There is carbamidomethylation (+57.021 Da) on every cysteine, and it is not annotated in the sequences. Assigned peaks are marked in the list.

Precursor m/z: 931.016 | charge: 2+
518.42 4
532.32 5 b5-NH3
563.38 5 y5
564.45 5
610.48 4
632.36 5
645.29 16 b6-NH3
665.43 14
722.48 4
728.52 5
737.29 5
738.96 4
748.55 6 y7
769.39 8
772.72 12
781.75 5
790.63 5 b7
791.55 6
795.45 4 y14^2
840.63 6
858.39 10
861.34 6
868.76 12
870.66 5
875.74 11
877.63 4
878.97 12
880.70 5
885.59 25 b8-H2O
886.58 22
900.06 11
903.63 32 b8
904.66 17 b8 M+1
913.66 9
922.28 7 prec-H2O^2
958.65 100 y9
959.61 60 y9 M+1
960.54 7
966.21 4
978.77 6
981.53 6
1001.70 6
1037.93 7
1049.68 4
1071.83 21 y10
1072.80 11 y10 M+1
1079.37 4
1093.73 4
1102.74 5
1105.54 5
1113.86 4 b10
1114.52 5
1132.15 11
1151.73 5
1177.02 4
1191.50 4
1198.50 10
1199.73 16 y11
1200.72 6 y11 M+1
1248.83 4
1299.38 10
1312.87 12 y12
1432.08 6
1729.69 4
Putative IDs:
- LGTNYLQIPINAPFATK [0.99]
Mods: none
Formula: C87H137N21O24
Theoretical neutral mass: 1860.0145 Da
Protein's organism: Acanthamoeba castellanii
Observed mass: 1860.017 Da

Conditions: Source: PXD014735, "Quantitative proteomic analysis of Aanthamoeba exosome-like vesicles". The sample under study is from Acanthamoeba castellanii. The sample: strain: ATCC 30010; material: extracellular vesicles from culture supernatant; medium: PYG medium (proteose peptone yeast extract glucose); extract: exosome-like vesicle protein, trypsin digest, desalted. Digested with trypsin. MS/MS on LTQ Orbitrap, fragmentation by CID. Fragment tolerance: 0.5 m/z.